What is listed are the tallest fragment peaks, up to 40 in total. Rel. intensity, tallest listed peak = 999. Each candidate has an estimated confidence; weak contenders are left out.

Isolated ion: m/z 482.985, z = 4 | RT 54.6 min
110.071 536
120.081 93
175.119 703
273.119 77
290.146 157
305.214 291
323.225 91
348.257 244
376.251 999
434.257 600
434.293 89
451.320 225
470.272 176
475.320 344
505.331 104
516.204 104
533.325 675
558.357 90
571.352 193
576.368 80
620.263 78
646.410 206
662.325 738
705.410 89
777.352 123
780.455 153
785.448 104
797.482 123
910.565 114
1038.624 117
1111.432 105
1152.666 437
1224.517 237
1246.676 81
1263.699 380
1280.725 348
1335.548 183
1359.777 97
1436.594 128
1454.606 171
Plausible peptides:
- [TMTpro]-AVTELNEPLSNEDR plus a calcium ion in place of two protons (+37.947 Da), site not determined, very likely, 90%
Protein: 14-3-3 protein eta (Ywhah, P68511)
Position in protein: 29-42
Protein's organism: Rattus norvegicus
Measured neutral mass: 1927.911 Da
Labelled peaks: y1 175.119; y2 290.146; y5 620.263; y9 1111.432; y10 1224.517; y12 1454.606; b1 376.251; b2 475.320; b3 576.368; b4 705.410; y2-NH3 273.119; y4-NH3 516.204; y11-H2O 1335.548; y12-H2O 1436.594; b3-H2O 558.357; a1 348.257; whole tag 305.214

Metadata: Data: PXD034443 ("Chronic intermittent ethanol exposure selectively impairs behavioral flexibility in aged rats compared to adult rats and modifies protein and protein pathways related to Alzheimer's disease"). The sample was taken from Rattus norvegicus. Conditions of this sample: material: hippocampus; time: aged (70 weeks old at start); tmt mix: ethanol gavage and water gavage rats; fraction: 10. The enzyme used for digestion was trypsin. Tandem mass spectra were obtained on Q Exactive HF.